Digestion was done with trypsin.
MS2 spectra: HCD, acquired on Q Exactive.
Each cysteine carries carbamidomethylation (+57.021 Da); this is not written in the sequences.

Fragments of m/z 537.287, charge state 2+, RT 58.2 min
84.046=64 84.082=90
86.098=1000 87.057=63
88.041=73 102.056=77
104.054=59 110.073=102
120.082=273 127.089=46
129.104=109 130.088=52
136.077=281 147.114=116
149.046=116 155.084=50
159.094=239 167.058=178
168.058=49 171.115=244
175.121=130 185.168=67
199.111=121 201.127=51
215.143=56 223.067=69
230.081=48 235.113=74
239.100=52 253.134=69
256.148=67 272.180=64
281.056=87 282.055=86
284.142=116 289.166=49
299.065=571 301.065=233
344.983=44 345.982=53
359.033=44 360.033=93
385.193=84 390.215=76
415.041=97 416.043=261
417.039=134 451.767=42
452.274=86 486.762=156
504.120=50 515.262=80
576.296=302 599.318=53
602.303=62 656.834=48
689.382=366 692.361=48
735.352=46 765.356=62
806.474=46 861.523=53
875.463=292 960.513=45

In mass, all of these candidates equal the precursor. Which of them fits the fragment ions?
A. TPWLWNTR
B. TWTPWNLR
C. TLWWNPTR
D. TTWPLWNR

Which one? A, TPWLWNTR.

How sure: confident
Ion assignments: 86.098: imm(L/I), 87.057: imm(N), 159.094: imm(W), 171.115: a2, 175.121: y1, 199.111: b2, 385.193: b3, 390.215: y3, 486.762: y7(2+), 576.296: y4, 689.382: y5, 875.463: y6